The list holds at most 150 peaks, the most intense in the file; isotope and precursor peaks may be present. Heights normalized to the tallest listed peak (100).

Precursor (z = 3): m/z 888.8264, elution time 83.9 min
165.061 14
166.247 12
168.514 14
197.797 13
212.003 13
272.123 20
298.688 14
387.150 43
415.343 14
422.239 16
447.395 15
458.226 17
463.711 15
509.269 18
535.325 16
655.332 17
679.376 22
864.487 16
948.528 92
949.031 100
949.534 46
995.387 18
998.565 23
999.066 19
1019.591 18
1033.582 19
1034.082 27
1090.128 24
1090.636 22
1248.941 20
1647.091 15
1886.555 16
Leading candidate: DGVDVLAVPATGLTHDVLLVAVGSFAK - fairly confident
Modified residues: none | Formula: C121H198N30O37 | Explained intensity: 58% | Cleavages seen: 8 of 26 | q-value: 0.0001 | Protein match: 1-deoxy-D-xylulose-5-phosphate synthase (dxs, A0QW19)
Fragment assignments: b3 at 272.123 | b4 at 387.150 | y5 at 509.269 | y7 at 679.376 | y17 2+ at 864.487 | y19 2+ at 948.528 | y19 2+ isotope at 949.031 | y19 2+ 2nd isotope at 949.534 | y21 2+ at 1033.582 | y21 2+ isotope at 1034.082 | y22 2+ at 1090.128 | y22 2+ isotope at 1090.636

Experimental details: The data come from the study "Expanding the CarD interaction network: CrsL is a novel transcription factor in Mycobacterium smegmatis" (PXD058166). The sample was taken from Mycolicibacterium smegmatis. The sample: material: cells; genotype: ApeB-FLAG; treatment: anhydrotetracycline induction; dose: 10 ng/mL anhydrotetracycline; time: stationary phase (24 h); medium: Middlebrook 7H9 with 0.2% glycerol and 0.05% Tween 80; extract: anti-FLAG immunoprecipitation eluate. Protein digestion was performed with trypsin. MS instrument: Orbitrap Fusion Lumos | fragmentation: HCD.